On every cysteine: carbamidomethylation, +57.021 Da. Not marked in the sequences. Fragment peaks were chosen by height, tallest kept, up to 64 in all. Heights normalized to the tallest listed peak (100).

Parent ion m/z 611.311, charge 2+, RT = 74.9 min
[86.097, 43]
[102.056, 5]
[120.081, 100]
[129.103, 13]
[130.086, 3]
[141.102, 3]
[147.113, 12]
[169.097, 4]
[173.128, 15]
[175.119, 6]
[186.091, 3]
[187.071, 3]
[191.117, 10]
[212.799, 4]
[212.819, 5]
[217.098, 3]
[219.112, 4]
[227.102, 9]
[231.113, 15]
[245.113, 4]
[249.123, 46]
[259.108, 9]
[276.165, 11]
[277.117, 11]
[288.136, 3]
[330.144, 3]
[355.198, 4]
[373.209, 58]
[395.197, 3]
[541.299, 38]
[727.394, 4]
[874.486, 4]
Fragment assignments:
mz,ion
147.113,y(1) +K
373.209,y(3) +PE
541.299,y(5) +PA
727.394,y(7) +SV
277.117,b(2) +EF
129.103,y(1)-18
130.086,y(1)-17
355.198,y(3)-18
259.108,b(2)-18
330.144,b(3)-18
102.056,a(1)
249.123,a(2)
141.102,int(PA-28)
169.097,int(PA)
191.117,int(FA-28)
219.112,int(FA)
227.102,int(PE)
120.081,immonium F
Top candidate: EFAFSVPAPEK - 99%
Elemental formula: C58H84N12O17
Calculated mass: 1220.6077 Da
Share of listed intensity explained: 73%
Precursor neutral mass: 1220.607 Da

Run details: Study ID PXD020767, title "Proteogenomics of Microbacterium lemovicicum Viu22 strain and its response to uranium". Species of origin: Microbacterium sp. LEw-1055. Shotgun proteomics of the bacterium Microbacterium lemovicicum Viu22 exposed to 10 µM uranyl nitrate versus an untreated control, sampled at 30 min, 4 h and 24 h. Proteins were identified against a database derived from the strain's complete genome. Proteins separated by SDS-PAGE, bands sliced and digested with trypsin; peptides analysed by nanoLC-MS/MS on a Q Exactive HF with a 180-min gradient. Sample details: strain: Viu22. Digestion was done with trypsin. Source instrument: Q Exactive HF.